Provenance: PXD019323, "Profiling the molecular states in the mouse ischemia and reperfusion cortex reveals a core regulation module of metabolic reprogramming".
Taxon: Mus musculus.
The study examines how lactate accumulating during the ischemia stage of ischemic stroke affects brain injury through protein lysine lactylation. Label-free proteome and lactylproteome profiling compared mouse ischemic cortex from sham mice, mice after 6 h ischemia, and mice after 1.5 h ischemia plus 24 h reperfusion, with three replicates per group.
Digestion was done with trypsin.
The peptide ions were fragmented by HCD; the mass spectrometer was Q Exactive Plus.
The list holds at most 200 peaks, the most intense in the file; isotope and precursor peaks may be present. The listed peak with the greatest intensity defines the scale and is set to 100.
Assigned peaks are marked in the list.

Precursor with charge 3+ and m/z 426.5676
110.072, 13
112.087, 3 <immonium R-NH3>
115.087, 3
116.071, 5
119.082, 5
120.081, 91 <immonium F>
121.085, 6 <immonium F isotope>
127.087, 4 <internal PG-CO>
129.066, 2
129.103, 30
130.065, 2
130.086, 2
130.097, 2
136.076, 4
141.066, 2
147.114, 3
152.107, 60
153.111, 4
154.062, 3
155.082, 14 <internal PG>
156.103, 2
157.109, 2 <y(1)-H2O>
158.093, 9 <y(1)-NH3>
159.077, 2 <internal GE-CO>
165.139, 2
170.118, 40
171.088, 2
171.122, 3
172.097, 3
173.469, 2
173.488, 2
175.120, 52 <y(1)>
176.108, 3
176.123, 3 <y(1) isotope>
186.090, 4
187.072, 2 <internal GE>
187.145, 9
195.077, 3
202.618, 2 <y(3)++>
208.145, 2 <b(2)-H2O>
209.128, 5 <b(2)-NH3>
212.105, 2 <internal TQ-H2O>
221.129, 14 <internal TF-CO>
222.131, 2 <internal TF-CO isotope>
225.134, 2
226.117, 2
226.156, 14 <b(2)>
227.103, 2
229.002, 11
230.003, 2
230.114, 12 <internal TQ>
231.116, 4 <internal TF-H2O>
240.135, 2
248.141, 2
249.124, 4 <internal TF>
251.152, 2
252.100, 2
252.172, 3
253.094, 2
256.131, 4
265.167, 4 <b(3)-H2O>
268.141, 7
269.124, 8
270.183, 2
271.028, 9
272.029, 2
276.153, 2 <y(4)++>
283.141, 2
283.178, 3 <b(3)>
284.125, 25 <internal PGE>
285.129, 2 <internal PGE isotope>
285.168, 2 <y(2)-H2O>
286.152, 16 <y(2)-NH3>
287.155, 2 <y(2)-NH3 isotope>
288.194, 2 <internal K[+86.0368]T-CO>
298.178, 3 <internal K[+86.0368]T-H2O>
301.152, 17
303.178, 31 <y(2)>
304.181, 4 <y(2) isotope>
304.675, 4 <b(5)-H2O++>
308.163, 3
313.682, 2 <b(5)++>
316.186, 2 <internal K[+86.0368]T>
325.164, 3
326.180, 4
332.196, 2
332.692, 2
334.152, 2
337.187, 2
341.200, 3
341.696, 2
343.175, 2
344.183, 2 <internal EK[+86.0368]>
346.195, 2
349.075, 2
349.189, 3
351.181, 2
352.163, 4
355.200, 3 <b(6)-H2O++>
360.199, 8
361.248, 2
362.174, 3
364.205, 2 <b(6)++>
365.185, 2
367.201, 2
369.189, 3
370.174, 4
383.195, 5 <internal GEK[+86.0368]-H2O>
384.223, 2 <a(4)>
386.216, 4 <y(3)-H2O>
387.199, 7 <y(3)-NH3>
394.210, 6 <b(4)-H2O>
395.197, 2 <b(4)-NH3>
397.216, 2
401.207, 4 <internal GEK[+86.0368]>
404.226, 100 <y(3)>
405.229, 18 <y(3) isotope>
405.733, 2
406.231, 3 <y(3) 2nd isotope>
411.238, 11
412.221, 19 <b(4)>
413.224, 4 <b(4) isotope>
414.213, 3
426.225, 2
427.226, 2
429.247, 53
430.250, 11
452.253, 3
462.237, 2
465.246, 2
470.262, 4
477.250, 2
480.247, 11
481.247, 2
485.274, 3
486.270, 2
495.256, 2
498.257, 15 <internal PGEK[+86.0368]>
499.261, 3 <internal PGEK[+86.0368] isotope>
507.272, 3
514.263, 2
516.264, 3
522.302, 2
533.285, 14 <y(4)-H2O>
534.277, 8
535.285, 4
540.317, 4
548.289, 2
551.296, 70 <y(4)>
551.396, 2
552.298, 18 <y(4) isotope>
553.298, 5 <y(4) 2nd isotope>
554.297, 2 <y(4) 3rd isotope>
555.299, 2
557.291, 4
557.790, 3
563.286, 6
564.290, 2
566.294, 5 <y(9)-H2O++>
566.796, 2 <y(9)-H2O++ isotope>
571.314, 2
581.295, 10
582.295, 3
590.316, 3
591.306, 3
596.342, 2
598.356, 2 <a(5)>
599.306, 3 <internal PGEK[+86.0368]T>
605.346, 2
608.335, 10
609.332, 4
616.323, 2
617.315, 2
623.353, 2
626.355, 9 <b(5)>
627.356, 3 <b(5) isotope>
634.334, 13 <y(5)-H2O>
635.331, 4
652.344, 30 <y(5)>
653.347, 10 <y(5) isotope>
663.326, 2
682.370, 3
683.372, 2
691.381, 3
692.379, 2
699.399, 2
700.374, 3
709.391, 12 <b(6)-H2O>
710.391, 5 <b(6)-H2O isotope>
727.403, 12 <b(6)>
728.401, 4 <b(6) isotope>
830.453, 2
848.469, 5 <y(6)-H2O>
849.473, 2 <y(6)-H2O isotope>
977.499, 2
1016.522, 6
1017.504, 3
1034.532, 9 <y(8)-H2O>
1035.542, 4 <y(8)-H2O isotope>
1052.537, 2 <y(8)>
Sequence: KPGEK[+86.0368]TFTQR
Estimated confidence: 90%
Theoretical neutral mass: 1276.6775 Da
Precursor mass error: +2.7 ppm
Bond coverage: 8 of 9
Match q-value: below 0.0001
From protein: Non-POU domain-containing octamer-binding protein (Nono, Q99K48)
Species: Mus musculus
Neutral mass: 1276.681 Da
Order taken from the database: K1-P2